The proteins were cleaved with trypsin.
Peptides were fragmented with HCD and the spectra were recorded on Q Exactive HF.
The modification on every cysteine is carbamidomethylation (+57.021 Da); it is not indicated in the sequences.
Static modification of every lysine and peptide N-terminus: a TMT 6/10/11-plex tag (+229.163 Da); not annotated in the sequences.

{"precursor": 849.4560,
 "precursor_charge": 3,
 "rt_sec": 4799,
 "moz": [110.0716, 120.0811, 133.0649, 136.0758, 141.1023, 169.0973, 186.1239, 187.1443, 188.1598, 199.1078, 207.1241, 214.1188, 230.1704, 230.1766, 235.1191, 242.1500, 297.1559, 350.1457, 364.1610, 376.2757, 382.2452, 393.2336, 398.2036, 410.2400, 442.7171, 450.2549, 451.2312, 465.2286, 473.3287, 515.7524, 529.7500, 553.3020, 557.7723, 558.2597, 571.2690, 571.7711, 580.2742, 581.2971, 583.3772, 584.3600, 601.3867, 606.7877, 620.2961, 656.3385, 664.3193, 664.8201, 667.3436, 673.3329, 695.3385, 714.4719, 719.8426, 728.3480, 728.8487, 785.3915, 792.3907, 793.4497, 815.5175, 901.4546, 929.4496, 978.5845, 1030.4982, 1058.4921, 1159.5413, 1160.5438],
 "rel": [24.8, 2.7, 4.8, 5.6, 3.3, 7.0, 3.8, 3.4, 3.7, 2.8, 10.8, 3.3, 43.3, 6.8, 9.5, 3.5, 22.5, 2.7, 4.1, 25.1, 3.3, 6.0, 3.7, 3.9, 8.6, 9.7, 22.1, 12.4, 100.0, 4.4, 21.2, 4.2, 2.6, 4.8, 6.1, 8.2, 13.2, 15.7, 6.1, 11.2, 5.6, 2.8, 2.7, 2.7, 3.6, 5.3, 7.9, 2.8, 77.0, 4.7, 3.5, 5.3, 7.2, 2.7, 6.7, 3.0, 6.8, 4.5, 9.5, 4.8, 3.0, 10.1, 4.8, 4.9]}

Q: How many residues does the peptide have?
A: Its length is 18 residues.

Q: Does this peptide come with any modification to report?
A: Yes; deamidation on Q7.

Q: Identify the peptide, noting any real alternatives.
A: YGMNPHQ[Deamidated]TPAQLYTLQPK
Probability correct: 0.99

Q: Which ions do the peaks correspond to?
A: y(2) = 473.3287, b(4) = 695.3385, whole tag = 230.1704, y(1) = 376.2757, imm(H) = 110.0716, PAQ internal = 297.1559, b(7)²⁺ = 529.7500, b(3) = 581.2971, b(8)²⁺ = 580.2742, b(6)²⁺ = 465.2286, y(3)-NH3 = 584.3600, PH-CO internal = 207.1241, b(7) = 1058.4921, b(2) = 450.2549, PH internal = 235.1191, b(6) = 929.4496, b(8)-H2O²⁺ 13C = 571.7711, a(4) = 667.3436, b(11)²⁺ 13C = 728.8487, PA internal = 169.0973, y(5) = 815.5175, b(5) = 792.3907, b(8)-H2O²⁺ = 571.2690, y(3)-H2O = 583.3772, b(1) = 393.2336, y(3) = 601.3867, imm(Y) = 136.0758, b(11)²⁺ = 728.3480, b(10)²⁺ 13C = 664.8201, b(8) 13C = 1160.5438, b(8) = 1159.5413, y(6) = 978.5845, y(4) = 714.4719, a(6) = 901.4546, a(3) = 553.3020, PHQ[Deamidated] internal = 364.1610, PAQL internal = 410.2400, TPAQ internal = 398.2036, b(10)²⁺ = 664.3193, QL internal = 242.1500, PA-CO internal = 141.1023, a(7) = 1030.4982, TP internal = 199.1078

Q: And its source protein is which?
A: Bifunctional purine biosynthesis protein ATIC (ATIC, P31939), residues 208 to 225.

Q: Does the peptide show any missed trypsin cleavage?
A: Zero.

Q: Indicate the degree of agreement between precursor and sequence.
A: The error is +2.2 ppm relative to the theoretical m/z of 849.4541.

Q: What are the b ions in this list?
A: b1, b2, b3, b4, b5, b6, b7, b8, b10 and b11.